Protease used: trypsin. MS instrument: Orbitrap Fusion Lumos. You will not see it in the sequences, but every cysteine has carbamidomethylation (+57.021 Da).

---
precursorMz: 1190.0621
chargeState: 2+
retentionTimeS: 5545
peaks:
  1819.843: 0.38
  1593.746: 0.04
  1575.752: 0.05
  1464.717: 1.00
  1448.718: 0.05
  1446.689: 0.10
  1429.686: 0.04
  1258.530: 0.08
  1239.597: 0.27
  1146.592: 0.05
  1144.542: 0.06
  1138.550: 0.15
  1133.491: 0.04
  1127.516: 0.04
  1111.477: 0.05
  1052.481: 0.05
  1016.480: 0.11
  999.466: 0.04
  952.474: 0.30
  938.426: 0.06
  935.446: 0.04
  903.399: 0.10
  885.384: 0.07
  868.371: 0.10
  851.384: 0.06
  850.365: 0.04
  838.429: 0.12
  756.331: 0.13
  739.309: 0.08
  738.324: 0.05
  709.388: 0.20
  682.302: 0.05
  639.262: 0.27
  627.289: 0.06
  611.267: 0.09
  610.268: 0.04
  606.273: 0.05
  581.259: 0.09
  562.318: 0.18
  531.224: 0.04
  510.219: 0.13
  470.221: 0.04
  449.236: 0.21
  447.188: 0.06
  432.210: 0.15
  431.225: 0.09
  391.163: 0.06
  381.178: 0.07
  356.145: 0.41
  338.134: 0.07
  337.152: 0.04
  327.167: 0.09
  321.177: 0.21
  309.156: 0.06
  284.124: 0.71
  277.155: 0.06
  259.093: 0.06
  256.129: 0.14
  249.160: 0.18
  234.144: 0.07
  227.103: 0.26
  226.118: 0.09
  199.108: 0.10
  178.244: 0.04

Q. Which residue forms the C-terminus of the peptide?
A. The residue is lysine (K).

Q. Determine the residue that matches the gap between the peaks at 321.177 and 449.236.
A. Observed difference: 128.059. Matching residue: glutamine (Q). Residue mass: 128.059.

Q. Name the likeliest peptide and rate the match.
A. YLPGEPEEPQTWNEFIQSSK
Probability correct: 99%

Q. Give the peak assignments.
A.
199.108  int EP-CO
226.118  int PQ
227.103  int EP
234.144  y2
249.160  a2
259.093  int EE
277.155  b2
284.124  int PGE
309.156  int PQT-H2O
321.177  y3
327.167  int PQT
338.134  int EPE-H2O
356.145  int EPE
381.178  int PGEP
391.163  int NEF
431.225  b4
432.210  y4-NH3
449.236  y4
510.219  int PGEPE
562.318  y5
581.259  int PEEPQ
627.289  int PQTWN
639.262  int PGEPEE
682.302  int PEEPQT
709.388  y6
756.331  int PQTWNE
838.429  y7
935.446  y8-NH3
952.474  y8
1138.550  y9
1239.597  y10
1446.689  y12-H2O
1464.717  y12
1575.752  y13-H2O
1593.746  y13
1819.843  y15